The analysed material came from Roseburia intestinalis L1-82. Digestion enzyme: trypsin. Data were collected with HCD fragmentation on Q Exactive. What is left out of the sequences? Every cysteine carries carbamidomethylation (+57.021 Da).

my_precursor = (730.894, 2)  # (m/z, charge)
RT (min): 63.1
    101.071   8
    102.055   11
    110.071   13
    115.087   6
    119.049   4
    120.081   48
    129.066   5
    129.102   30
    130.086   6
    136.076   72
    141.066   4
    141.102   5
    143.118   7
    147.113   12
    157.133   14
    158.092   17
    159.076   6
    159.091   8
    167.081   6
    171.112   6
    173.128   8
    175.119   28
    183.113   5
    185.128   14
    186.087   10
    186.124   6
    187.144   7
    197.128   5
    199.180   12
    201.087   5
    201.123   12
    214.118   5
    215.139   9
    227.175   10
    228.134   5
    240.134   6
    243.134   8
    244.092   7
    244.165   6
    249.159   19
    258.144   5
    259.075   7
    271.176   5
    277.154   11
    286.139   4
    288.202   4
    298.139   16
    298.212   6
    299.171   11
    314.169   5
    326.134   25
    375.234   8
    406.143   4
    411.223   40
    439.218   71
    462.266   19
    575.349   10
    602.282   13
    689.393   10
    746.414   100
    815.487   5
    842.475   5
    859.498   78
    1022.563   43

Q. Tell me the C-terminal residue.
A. Residue: arginine (R).

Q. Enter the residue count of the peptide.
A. It contains 13 residues.

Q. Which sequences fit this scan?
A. {"[Gln->pyro-Glu]-QDVLYLGNLSSLR": 0.99}

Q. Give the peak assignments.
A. y7 = 746.414, y8 = 859.498, imm(Y) = 136.076, b4 = 439.218, y9 = 1022.563, a4 = 411.223, y1 = 175.119, b3 = 326.134, int. LY-CO = 249.159, y4 = 462.266, y1-NH3 = 158.092, a3 = 298.139, b5 = 602.282, int. LS = 201.123, int. LY = 277.154, y6 = 689.393, y5 = 575.349, imm(Q) = 101.071, int. LS-CO = 173.128, y3 = 375.234, int. LG-CO = 143.118, int. LG = 171.112, int. LS-H2O = 183.113, int. NL = 228.134, y8-NH3 = 842.475, y2-NH3 = 271.176, y2 = 288.202

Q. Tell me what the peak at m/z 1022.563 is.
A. That peak, m/z 1022.563, is y9: the last 9 residues (YLGNLSSLR), charge 1+.